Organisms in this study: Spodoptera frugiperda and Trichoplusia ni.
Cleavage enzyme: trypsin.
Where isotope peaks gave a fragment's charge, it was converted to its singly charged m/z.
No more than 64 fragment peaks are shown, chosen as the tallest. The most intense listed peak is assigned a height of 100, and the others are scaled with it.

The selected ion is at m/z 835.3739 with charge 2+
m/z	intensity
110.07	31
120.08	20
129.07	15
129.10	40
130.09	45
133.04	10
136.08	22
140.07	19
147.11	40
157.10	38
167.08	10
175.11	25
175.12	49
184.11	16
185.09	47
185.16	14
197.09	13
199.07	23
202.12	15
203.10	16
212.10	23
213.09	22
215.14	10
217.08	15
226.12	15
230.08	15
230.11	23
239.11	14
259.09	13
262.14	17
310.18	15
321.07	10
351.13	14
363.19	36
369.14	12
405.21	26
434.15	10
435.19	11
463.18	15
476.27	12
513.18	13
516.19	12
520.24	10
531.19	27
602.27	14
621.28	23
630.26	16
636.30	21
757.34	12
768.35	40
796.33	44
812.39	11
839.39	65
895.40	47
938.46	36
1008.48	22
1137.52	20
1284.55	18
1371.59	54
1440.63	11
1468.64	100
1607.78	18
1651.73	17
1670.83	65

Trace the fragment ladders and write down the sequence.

For precursor m/z 835.3739 and charge 2+: neutral mass 1668.733 Da.

y-ion series, C-terminus onward, starting at 19.018 (water plus a proton):
y1 147.11: +128.09 = K
y2 262.14: +115.03 = D
y3 363.19: +101.05 = T
y4 476.27: +113.08 = L/I
y5 636.30: +160.03 = C(+57.02)
y6 796.33: +160.03 = C(+57.02)
y7 895.40: +99.07 = V
y8 1008.48: +113.08 = L/I
y9 1137.52: +129.04 = E
y? 1440.63: +303.11 = an unread stretch
From the final y ion to the full peptide (MH+): 229.11 = perhaps Q + T (order unknown)

Result: <gap 229.11><gap 303.11>ELVC(cam)C(cam)LTDK, incomplete where a mass is shown. L is written for L/I.

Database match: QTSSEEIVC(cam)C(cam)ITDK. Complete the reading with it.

The gap of 229.11 is QT, calculated 229.106.
The gap of 303.11 is SSE, calculated 303.107.
Whole peptide: calculated 1668.733 Da, measured 1668.733.

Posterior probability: 99%
Ions assigned:
147.11: y1
262.14: y2
363.19: y3
476.27: y4
636.30: y5
796.33: y6
895.40: y7
1008.48: y8
1137.52: y9
1440.63: y12
230.11: b2
129.10: y1-H2O
130.09: y1-NH3
212.10: b2-H2O
213.09: b2-NH3
516.19: b5-NH3
757.34: b7-H2O
202.12: a2
434.15: int(C(cam)C(cam)I)
133.04: Imm-C(cam)